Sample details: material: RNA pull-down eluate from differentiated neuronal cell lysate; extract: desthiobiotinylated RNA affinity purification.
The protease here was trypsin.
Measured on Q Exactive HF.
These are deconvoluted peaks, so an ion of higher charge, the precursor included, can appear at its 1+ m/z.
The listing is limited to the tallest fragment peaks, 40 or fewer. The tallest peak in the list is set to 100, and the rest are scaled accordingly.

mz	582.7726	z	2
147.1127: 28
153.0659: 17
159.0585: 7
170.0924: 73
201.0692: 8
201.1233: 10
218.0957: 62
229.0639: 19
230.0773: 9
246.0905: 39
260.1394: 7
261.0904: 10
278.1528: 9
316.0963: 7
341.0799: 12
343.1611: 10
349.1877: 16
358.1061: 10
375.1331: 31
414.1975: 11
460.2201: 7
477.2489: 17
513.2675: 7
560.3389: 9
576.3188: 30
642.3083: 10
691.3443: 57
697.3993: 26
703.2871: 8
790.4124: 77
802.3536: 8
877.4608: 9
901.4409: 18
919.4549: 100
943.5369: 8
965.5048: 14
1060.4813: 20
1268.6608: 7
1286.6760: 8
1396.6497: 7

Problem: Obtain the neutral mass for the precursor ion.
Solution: 1163.531 Da [(m/z − 1.00728) × 2].

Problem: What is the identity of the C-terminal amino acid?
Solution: Lysine, i.e. K.

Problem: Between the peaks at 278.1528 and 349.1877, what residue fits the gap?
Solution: The residue mass of alanine (A) is 71.0371, which matches the gap of 71.0349.

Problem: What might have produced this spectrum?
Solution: NMEVDVQAMK
Probability: 99%
Runners-up: n/a

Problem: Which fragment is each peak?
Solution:
ion	m/z
y1	147.1127
a2	218.0957
b2-NH3	229.0639
b2	246.0905
int. ME	261.0904
y2	278.1528
int. DVQ	343.1611
y3	349.1877
b3-NH3	358.1061
b3	375.1331
int. DVQA	414.1975
y4-NH3	460.2201
y4	477.2489
y5	576.3188
y6	691.3443
y7	790.4124
y8-H2O	901.4409
y8	919.4549

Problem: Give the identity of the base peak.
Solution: That's y8 at m/z 919.4549, in other words the last 8 residues (EVDVQAMK), charge 1+.

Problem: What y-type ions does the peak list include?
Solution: y1, y2, y3, y4, y5, y6, y7 and y8.